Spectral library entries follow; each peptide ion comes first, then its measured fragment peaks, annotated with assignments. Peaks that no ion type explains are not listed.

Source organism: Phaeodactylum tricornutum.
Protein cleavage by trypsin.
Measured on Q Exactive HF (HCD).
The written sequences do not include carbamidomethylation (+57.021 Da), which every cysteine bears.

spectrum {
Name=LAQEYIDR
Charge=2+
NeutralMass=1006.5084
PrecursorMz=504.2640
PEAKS
101.071  0.25 (Imm-Q); 102.055  0.19 (Imm-E); 112.087  0.13 (Imm-R-NH3); 136.076  0.82 (Imm-Y); 157.134  0.31 (a2+)
158.092  0.20 (y1-NH3+); 175.119  1.00 (y1+); 185.128  0.13 (b2+); 290.147  0.17 (y2+); 566.290  0.14 (y4+)
695.332  0.13 (y5+); 806.366  0.11 (y6-NH3+); 823.391  0.10 (y6+); 894.428  0.10 (y7+)
}
Reliability: 99%

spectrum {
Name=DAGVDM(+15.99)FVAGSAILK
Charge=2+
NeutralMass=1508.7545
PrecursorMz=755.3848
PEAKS
101.071  0.09 (int AG-CO); 120.081  0.14 (Imm-F); 129.066  0.03 (int AG); 129.102  0.55 (y1-H2O+); 130.086  0.17 (y1-NH3+)
147.113  0.34 (y1+); 157.097  0.08 (int GV); 157.133  0.04 (int AI-CO); 159.077  0.32 (a2+); 171.113  0.10 (int VA)
185.128  0.04 (int AI); 187.071  0.58 (b2+); 216.098  0.07 (a3+); 228.134  0.03 (int AGV); 244.093  1.00 (b3+)
260.197  0.34 (y2+); 263.070  0.28 (int DM(+15.99)); 267.115  0.03 (int M(+15.99)F-CO); 272.124  0.17 (int GVD); 287.134  0.14 (int AGSA)
295.110  0.03 (int M(+15.99)F); 315.166  0.22 (a4+); 329.181  0.09 (int GSAI); 343.161  0.10 (b4+); 362.136  0.03 (int VDM(+15.99))
373.279  0.14 (y3+); 394.178  0.07 (int M(+15.99)FV); 410.137  0.16 (int DM(+15.99)F); 444.317  0.09 (y4+); 509.205  0.04 (int VDM(+15.99)F)
531.347  0.06 (y5+); 587.215  0.04 (b6-H2O+); 588.373  0.32 (y6+); 659.409  0.55 (y7+); 758.481  0.32 (y8+)
905.545  0.25 (y9+); 988.584  0.03 (y10-CH4SO+); 1052.591  0.03 (y10+); 1167.602  0.14 (y11+)
}
Reliability: 99%

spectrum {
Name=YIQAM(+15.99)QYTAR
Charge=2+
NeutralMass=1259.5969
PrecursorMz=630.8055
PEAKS
101.072  0.21 (Imm-Q); 136.076  1.00 (Imm-Y); 175.119  0.22 (y1+); 246.156  0.04 (y2+); 249.159  0.69 (a2+)
277.154  0.05 (b2+); 313.187  0.20 (int IQA); 347.203  0.08 (y3+); 483.726  0.07 (y8-H2O++); 510.266  0.05 (y4+)
621.302  0.08 (y5-NH3+); 638.325  0.09 (y5+); 721.357  0.07 (y6-CH4SO+); 792.399  0.42 (y7-CH4SO+); 856.396  0.06 (y7+)
920.462  0.38 (y8-CH4SO+); 984.461  0.07 (y8+)
}
Reliability: 99%

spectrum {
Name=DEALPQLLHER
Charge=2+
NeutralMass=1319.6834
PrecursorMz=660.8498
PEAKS
101.071  0.13 (Imm-Q); 102.055  0.13 (Imm-E); 110.072  0.16 (Imm-H); 158.092  0.05 (y1-NH3+); 175.119  0.50 (y1+)
217.082  0.22 (a2+); 245.076  1.00 (b2+); 316.113  0.47 (b3+); 441.224  0.05 (y3+); 446.755  0.07 (y7++)
554.301  0.06 (y4+); 667.389  0.13 (y5+); 892.498  0.89 (y7+)
}
Reliability: 99%